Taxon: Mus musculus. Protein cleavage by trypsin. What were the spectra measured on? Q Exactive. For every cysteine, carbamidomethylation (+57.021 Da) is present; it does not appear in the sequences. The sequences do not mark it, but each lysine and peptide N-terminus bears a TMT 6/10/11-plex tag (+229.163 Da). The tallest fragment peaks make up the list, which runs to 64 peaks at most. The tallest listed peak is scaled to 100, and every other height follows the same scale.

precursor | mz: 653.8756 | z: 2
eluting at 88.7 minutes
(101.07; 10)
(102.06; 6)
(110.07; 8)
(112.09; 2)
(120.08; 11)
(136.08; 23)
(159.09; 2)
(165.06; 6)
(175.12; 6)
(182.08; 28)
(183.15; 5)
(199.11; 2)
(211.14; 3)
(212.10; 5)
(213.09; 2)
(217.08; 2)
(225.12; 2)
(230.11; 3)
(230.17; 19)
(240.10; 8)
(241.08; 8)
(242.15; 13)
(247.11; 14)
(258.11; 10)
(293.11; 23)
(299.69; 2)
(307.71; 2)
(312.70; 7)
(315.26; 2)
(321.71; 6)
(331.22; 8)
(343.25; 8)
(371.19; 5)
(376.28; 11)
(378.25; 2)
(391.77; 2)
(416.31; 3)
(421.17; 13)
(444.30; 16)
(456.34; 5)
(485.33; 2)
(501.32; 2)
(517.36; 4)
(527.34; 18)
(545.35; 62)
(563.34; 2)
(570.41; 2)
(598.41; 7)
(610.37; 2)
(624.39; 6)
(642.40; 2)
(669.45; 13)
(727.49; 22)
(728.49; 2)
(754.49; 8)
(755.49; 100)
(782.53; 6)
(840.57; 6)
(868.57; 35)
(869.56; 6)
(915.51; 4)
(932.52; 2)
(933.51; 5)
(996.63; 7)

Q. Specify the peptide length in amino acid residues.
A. 9 amino acid residues.

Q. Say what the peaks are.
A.
182.08: y1 +Y
331.22: b1 +T
444.30: b2 +L
545.35: b3 +T
755.49: b5 +PI
868.57: b6 +I
996.63: b7 +Q
293.11: y2-H2O
421.17: y3-H2O
527.34: b3-H2O
624.39: b4-H2O
416.31: a2
517.36: a3
727.49: a5
840.57: a6
183.15: internal PI-CO
199.11: internal TP
211.14: internal PI
230.11: internal QE-CO
240.10: internal QE-H2O
242.15: internal IQ
258.11: internal QE
371.19: internal IQE
101.07: imm(Q)
102.06: imm(E)
136.08: imm(Y)
230.17: cleaved tag

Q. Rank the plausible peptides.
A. TLTPIIQEY (99%)

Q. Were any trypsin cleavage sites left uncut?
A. No missed cleavages.

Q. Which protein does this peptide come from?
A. Programmed cell death protein 4 (Pdcd4, Q61823), residues 167 to 175.